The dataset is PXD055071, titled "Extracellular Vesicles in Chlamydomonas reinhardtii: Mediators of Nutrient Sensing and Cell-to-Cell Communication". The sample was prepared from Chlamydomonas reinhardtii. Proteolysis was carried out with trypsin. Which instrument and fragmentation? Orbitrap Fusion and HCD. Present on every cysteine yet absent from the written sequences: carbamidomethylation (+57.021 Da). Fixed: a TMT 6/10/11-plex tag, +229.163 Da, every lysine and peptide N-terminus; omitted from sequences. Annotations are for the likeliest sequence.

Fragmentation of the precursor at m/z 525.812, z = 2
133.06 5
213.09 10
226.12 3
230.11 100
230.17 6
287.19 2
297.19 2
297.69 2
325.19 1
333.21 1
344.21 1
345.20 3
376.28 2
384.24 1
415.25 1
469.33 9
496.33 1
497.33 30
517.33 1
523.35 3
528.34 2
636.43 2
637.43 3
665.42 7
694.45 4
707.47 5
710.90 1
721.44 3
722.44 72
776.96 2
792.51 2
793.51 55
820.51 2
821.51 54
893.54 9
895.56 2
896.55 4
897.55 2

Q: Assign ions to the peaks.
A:
mz,ion
133.06,y1 +N
230.11,y2 +P
287.19,b1 +G
384.24,b2 +P
497.33,b3 +I
665.42,b5 +PA
722.44,b6 +G
821.51,b7 +V
213.09,y2-NH3
469.33,a3
637.43,a5
694.45,a6
793.51,a7
226.12,internal PAG
325.19,internal PAGV

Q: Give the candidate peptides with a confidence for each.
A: GPIPAGVPN [99%]

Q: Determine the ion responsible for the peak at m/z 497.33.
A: m/z 497.33 is b3: the first 3 residues (GPI), charge 1+.

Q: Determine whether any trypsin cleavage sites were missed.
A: Count: 0.